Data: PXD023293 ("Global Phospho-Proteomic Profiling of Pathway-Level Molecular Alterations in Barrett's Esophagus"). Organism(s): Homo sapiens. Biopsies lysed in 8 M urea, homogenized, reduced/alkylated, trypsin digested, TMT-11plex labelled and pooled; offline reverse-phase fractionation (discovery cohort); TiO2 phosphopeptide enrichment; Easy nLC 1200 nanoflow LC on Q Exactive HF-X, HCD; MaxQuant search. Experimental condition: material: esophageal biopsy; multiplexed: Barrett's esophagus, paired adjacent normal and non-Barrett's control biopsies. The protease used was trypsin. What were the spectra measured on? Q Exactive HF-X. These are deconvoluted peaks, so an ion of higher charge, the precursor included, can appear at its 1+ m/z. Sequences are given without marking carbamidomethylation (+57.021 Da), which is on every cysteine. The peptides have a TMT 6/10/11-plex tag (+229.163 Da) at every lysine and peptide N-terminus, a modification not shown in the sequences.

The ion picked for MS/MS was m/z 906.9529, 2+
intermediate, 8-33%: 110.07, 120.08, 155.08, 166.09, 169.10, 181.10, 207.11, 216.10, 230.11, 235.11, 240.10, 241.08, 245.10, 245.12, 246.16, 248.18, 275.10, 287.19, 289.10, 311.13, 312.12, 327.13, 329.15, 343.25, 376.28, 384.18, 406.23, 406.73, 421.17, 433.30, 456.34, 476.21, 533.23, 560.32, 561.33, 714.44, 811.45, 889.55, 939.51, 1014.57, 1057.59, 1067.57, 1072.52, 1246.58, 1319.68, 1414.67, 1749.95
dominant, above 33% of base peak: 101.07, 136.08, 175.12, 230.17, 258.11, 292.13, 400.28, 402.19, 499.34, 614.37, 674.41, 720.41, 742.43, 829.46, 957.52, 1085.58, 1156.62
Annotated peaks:
* 166.09 = y(1)
* 287.19 = b(1)
* 400.28 = b(2)
* 499.34 = b(3)
* 614.37 = b(4)
* 742.43 = b(5)
* 829.46 = b(6)
* 957.52 = b(7)
* 1085.58 = b(8)
* 1156.62 = b(9)
* 1319.68 = b(10)
* 476.21 = y(4)-H2O
* 811.45 = b(6)-H2O
* 939.51 = b(7)-H2O
* 1067.57 = b(8)-H2O
* 714.44 = a(5)
* 1057.59 = a(8)
* 207.11 = int AY-CO
* 216.10 = int QS
* 230.11 = int QE-CO
* 235.11 = int AY
* 240.10 = int QE-H2O
* 258.11 = int QE
* 292.13 = int YQ
* 311.13 = int QEA-H2O
* 329.15 = int QEA
* 421.17 = int YQE
* 101.07 = Q immonium
* 120.08 = F immonium
* 136.08 = Y immonium
* 230.17 = whole tag
Peptide: GIVDQSQQAYQEAF - 0.99
Modifications: only the fixed ones
Calculated monoisotopic mass: 1811.8893 Da
Error: +1.1 ppm
Source protein: 14-3-3 protein zeta/delta (YWHAZ, P63104)
Protein positions: 140-153
Taxon: Homo sapiens
Termini: one end was not made by the enzyme